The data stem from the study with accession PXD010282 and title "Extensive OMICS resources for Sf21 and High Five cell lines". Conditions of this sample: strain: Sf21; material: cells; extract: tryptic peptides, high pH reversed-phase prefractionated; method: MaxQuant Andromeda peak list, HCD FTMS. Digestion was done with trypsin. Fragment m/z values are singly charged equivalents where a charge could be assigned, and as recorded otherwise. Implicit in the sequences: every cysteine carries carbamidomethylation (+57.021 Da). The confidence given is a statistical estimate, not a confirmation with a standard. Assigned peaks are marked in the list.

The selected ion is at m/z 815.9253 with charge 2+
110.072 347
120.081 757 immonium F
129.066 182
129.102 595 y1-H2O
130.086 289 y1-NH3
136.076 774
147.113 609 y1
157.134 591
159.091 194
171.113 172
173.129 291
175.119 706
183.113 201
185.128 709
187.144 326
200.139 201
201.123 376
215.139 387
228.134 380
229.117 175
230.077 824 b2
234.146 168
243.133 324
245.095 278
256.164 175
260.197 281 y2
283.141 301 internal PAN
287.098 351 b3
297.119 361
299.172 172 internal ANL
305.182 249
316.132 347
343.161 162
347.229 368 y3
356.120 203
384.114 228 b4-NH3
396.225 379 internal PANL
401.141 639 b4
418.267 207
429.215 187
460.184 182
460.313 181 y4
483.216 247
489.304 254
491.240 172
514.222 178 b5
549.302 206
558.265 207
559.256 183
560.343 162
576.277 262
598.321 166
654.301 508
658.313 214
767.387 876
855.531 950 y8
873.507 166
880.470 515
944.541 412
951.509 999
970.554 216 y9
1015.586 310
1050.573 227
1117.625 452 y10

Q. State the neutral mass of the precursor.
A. 1629.836 Da, the result of (m/z minus 1.00728) times 2.

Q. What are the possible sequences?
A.
1. NDGNIFDPANLISLK (99%)

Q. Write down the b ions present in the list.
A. b2, b3, b4 and b5.

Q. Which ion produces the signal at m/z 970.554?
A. The peak at m/z 970.554 is y9: the last 9 residues (DPANLISLK), charge 1+.